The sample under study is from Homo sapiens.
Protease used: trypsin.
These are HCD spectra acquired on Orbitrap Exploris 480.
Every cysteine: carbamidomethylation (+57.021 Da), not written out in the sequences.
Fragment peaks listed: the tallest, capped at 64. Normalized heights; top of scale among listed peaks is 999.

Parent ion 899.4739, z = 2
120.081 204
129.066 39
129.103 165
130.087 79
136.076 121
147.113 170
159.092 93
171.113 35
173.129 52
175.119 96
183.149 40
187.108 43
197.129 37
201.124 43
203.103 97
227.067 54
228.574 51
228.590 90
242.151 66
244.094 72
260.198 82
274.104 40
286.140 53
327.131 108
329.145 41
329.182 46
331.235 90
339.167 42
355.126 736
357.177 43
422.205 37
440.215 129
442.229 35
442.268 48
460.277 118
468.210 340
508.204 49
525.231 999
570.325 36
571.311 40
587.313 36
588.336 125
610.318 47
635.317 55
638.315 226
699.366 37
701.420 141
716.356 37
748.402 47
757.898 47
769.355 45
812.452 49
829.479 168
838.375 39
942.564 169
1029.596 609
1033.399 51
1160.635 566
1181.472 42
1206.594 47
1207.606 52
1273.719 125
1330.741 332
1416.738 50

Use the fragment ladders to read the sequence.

The neutral mass calculated from the precursor m/z 899.4739 and charge 2+ is 1796.933 Da.

y ladder, starting at 19.018 for water plus a proton, read from the C-terminus:
y1 147.113: +128.095 = K
y2 260.198: +113.085 = L/I
y3 331.235: +71.037 = A
y4 460.277: +129.042 = E
y5 588.336: +128.059 = Q
y6 701.420: +113.084 = L/I
y7 829.479: +128.059 = Q
y8 942.564: +113.085 = L/I
y9 1029.596: +87.032 = S
y10 1160.635: +131.039 = M
y11 1273.719: +113.084 = L/I
y12 1330.741: +57.022 = G
Last y -> MH+ (whole peptide): 467.20 = residues left unassigned

The b-ion series, read from the N-terminus, with a start of 1.007 (one proton):
b(n) 227.067: +226.060 = residues left unassigned
b(n) 355.126: +128.059 = Q
b(n) 468.210: +113.084 = L/I
b(n) 525.231: +57.021 = G
b(n) 638.315: +113.084 = L/I
b(n) 769.355: +131.040 = M

Result: <226.060>QLGLMSLQLQEALK, incomplete where a mass is shown. L is written for L/I.

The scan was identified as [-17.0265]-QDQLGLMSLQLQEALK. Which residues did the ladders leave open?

226.060: [-17.0265]-QD, 226.059 by calculation
The peptide's calculated mass is 1796.934 Da.

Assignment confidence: 99%
Peak labels:
129.103 y1-H2O
130.087 y1-NH3
147.113 y1
171.113 int LG
173.129 int SL-CO
201.124 int SL
227.067 b2
242.151 int QL
244.094 int DQ
260.198 y2
327.131 a3
329.145 int QEA
329.182 int SLQ
331.235 y3
355.126 b3
357.177 int DQL
440.215 a4
442.229 int LQEA
442.268 y4-H2O
460.277 y4
468.210 b4
508.204 b5-NH3
525.231 b5
570.325 y5-H2O
571.311 y5-NH3
588.336 y5
610.318 a6
638.315 b6
701.420 y6
769.355 b7
812.452 y7-NH3
829.479 y7
838.375 b8-H2O
942.564 y8
1029.596 y9
1160.635 y10
1273.719 y11
1330.741 y12